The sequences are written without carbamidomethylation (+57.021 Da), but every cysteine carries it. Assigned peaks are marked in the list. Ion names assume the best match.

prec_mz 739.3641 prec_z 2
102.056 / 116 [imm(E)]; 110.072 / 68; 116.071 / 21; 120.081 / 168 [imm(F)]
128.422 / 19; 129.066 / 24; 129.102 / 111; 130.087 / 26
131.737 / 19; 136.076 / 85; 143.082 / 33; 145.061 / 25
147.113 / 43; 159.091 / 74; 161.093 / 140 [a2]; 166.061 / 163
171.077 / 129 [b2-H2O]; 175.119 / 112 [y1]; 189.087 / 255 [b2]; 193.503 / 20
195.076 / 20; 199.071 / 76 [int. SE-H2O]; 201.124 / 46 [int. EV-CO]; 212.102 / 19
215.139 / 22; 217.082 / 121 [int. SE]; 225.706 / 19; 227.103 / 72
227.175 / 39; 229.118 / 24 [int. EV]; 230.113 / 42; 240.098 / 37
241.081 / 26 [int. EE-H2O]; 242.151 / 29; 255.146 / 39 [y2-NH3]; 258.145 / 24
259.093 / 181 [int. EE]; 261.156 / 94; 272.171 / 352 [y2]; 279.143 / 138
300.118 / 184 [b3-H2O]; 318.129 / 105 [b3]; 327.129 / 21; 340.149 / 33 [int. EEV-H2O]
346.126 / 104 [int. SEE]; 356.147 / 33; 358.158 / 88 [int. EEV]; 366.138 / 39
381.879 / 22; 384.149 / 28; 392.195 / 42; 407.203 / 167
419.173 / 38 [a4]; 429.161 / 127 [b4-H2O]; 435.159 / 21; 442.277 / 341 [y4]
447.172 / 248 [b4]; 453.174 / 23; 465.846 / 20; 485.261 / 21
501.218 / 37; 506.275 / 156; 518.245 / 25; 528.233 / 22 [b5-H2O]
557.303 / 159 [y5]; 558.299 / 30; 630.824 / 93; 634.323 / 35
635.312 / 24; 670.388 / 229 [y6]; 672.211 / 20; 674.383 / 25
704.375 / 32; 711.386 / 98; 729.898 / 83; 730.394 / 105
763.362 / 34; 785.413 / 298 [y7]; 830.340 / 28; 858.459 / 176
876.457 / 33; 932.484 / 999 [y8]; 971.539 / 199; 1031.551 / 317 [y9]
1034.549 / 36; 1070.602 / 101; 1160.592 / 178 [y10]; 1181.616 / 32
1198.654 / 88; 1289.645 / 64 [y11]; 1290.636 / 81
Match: TSEEVFDLDGIPR - 99%
Error: +2.7 ppm
Explained intensity: 62%
Cleavages seen: 10 of 12
Protein: Serine/threonine-protein phosphatase 2B catalytic subunit beta isoform (PPP3CB, P16298)
Residues: 39-51
Measured neutral mass: 1476.714 Da
Stretches of unproven order: T1-S2, G10-I11

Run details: Sample from Homo sapiens. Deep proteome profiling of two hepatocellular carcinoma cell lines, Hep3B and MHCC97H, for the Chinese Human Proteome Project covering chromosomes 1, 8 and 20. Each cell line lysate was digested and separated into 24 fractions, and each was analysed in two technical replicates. Recorded for this sample: run type: fraction series; strain: Hep3B; material: cells; health: hepatocellular carcinoma; method: Q Exactive, data-dependent LC-MS/MS; fraction: fraction 22. Fragment ions were generated by HCD.